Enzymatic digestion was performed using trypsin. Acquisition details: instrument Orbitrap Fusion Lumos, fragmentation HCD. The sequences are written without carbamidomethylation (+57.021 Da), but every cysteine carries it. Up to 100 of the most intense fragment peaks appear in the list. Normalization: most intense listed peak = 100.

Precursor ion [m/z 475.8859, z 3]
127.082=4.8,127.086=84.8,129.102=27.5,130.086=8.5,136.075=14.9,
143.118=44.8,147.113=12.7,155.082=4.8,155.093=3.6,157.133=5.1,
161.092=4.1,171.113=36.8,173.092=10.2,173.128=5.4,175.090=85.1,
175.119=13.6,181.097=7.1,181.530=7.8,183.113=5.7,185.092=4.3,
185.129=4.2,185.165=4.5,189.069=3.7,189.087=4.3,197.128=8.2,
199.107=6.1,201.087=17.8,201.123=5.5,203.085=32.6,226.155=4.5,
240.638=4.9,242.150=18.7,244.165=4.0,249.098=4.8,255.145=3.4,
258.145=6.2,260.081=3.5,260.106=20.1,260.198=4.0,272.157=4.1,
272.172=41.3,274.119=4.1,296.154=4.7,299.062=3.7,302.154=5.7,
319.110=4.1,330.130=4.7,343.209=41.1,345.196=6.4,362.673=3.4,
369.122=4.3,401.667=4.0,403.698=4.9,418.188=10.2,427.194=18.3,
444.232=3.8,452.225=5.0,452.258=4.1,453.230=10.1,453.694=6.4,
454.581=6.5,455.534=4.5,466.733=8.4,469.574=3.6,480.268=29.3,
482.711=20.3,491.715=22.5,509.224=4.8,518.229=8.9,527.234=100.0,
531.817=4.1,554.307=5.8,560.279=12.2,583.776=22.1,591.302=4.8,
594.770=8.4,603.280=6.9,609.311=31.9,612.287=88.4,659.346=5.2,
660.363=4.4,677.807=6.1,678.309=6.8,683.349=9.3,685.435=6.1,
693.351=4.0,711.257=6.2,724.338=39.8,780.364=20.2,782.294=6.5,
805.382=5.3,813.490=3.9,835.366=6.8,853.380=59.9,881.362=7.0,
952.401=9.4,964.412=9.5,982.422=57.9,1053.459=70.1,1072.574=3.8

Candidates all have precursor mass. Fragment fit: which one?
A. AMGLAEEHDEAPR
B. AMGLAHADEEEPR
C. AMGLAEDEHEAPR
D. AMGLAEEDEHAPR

D, which is AMGLAEEDEHAPR.

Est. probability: 0.99
Fragment assignments:
| m/z | ion |
|---|---|
| 143.118 | internal GL-CO |
| 157.133 | internal LA-CO |
| 171.113 | internal GL |
| 173.092 | internal AE-CO |
| 175.090 | a2 |
| 175.119 | y1 |
| 185.129 | internal LA |
| 189.069 | internal MG |
| 201.087 | internal AE |
| 203.085 | b2 |
| 240.638 | y4^2+ |
| 242.150 | internal GLA |
| 255.145 | y2-NH3 |
| 260.106 | b3 |
| 272.172 | y2 |
| 296.154 | y5-H2O^2+ |
| 302.154 | internal MGL |
| 330.130 | internal AEE |
| 343.209 | y3 |
| 362.673 | y6^2+ |
| 418.188 | y7-H2O^2+ |
| 427.194 | y7^2+ |
| 444.232 | b5 |
| 480.268 | y4 |
| 482.711 | y8-H2O^2+ |
| 491.715 | y8^2+ |
| 518.229 | y9-H2O^2+ |
| 527.234 | y9^2+ |
| 583.776 | y10^2+ |
| 591.302 | y5-H2O |
| 603.280 | y11-H2O^2+ |
| 609.311 | y5 |
| 612.287 | y11^2+ |
| 677.807 | y12^2+ |
| 678.309 | y12^2+ 13C |
| 724.338 | y6 |
| 835.366 | y7-H2O |
| 853.380 | y7 |
| 964.412 | y8-H2O |
| 982.422 | y8 |
| 1053.459 | y9 |